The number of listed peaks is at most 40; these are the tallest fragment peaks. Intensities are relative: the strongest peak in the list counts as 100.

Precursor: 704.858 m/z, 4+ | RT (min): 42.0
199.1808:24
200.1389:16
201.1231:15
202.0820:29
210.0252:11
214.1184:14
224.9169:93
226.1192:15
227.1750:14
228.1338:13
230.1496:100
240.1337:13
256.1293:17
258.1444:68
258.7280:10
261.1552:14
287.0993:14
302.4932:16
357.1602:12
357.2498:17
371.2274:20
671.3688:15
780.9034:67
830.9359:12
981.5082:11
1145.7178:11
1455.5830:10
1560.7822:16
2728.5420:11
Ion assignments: {"y3 +PLK": 357.2498, "y13": 1560.7822, "y13^2+": 780.9034, "b2 +(cam)-SL": 258.1444, "b3 +L": 371.2274, "b6 +SNV": 671.3688, "b2-H2O": 240.1337, "a2": 230.1496, "LL-CO internal": 199.1808, "LS internal": 201.1231, "SN internal": 202.0820, "NV internal": 214.1184, "QP internal": 226.1192, "LL internal": 227.1750, "GDN internal": 287.0993, "PMQ internal": 357.1602}
Plausible peptides:
1) (cam)-SLLSNVEGDNAVPMQHNNRPTQPLK: tentative
Observed mass: 2815.403 Da

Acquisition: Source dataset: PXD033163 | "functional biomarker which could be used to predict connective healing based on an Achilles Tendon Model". This one is from Homo sapiens. Experimental condition: material: Achilles tendon biopsy; clinical group: acute Achilles tendon rupture; method: C18 nanoLC, Q Exactive HF, data-dependent HCD. The digest was prepared with trypsin. Fragmentation technique: HCD.